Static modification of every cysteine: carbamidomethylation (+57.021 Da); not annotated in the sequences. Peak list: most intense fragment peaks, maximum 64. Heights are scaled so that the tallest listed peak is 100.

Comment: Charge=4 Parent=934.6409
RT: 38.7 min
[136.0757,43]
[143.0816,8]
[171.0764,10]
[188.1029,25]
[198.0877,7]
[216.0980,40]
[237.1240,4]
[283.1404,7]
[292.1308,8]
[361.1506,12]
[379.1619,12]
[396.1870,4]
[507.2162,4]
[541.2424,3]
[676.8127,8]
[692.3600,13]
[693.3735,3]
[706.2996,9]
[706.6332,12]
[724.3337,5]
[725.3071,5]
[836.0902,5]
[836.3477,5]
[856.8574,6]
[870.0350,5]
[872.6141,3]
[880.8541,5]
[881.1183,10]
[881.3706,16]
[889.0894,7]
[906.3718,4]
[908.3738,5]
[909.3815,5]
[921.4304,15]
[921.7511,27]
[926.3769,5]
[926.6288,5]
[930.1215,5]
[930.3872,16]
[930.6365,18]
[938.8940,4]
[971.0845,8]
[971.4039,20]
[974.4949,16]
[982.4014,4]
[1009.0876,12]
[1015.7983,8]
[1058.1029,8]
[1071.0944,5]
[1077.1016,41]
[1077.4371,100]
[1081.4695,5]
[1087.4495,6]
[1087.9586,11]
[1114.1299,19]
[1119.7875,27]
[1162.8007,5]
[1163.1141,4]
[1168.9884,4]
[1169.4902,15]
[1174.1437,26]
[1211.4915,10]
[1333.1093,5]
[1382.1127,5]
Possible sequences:
#1 NTYQGFNGMDRDYGPGSYGGMDRDYGHGSYGGQR, probability 90%
Modifications: none; Matched intensity: 64%; Source protein: DBIRD complex subunit ZNF326 (ZNF326, Q5BKZ1); Location: 14-47; Organism: Homo sapiens; Measured neutral mass: 3734.534 Da
Annotated peaks: 136.0757 (imm. Y) | 188.1029 (a2) | 198.0877 (b2-H2O) | 216.0980 (b2) | 292.1308 (internal-YQ) | 361.1506 (b3-H2O) | 379.1619 (b3) | 507.2162 (b4) | 541.2424 (y10(2+)) | 676.8127 (y12(2+)) | 706.2996 (y20(3+)) | 706.6332 (y20(3+) M+1) | 724.3337 (y7) | 725.3071 (y21(3+)) | 856.8574 (y16(2+)) | 870.0350 (y24(3+)) | 908.3738 (y25(3+)) | 930.1215 (p-H2O(4+)) | 930.3872 (p-NH3(4+)) | 930.6365 (p-NH3(4+) M+1) | 971.0845 (y27(3+)) | 1009.0876 (y28(3+)) | 1058.1029 (y29(3+)) | 1077.1016 (y30(3+)) | 1077.4371 (y30(3+) M+1) | 1081.4695 (y10) | 1087.4495 (y21(2+)) | 1087.9586 (y21(2+) M+1) | 1119.7875 (y31(3+)) | 1168.9884 (y22(2+)) | 1174.1437 (y32(3+))

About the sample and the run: This one is from Homo sapiens. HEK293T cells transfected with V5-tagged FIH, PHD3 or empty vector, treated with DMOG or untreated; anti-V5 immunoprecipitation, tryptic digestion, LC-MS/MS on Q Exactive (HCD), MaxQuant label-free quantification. Sample details: strain: HEK293T; medium: DMEM with 10% fetal calf serum and 2 mM glutamine; method: Q Exactive, HCD, label-free. Digestion was done with trypsin. The technique used to fragment the peptides was HCD.